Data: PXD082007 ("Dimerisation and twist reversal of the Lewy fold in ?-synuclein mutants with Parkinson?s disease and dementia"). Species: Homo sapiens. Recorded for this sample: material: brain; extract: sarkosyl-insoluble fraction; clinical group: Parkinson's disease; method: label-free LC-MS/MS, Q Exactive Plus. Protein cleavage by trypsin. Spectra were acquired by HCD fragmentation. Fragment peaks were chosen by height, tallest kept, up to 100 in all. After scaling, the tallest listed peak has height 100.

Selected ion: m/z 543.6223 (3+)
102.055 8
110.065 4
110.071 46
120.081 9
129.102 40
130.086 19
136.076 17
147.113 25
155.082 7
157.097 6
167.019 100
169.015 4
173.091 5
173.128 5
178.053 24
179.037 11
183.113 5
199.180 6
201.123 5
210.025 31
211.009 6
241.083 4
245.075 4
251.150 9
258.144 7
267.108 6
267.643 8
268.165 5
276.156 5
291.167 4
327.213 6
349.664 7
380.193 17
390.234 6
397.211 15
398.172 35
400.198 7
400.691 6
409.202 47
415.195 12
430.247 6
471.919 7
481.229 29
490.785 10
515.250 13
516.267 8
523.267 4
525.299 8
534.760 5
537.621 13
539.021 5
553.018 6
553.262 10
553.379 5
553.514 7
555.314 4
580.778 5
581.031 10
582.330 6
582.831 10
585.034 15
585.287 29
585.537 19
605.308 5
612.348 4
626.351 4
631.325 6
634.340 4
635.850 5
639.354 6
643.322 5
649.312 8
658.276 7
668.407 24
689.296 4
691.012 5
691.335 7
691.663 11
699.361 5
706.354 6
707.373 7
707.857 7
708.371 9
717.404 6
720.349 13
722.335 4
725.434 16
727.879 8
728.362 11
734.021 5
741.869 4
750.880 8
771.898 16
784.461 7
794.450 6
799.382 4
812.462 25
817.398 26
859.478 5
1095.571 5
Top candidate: IGRIIDGSPADRC[+57.0215]AK - very strong, 99%
Mods: carbamidomethylation on C13; Molecular formula: C67H117N23O22S; Precursor mass error: -0.8 ppm; Share of listed intensity explained: 34%; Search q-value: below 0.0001; Protein match: Membrane-associated guanylate kinase, WW and PDZ domain-containing protein 2 (MAGI2, Q86UL8); Position in protein: 954-968; Taxon: Homo sapiens; Observed mass: 1627.845 Da; Stretches of unproven order: I1-R3
Peak annotations:
129.102,y1-18
130.086,y1-17
147.113,y1
201.123,y2-17
267.643,y4^2
327.213,b3
400.198,y7-18^2
400.691,y7-17^2
409.202,y7^2
481.229,y9^2
490.785,b10^2
516.267,y4-18
537.621,p-18^3
553.379,b5
626.351,b12^2
643.322,y12-17^2
649.312,y5
668.407,b6
706.354,b13^2
720.349,y6
725.434,b7
741.869,b14^2
784.461,a8
794.450,b8-18
799.382,y7-18
812.462,b8
817.398,y7
1095.571,b11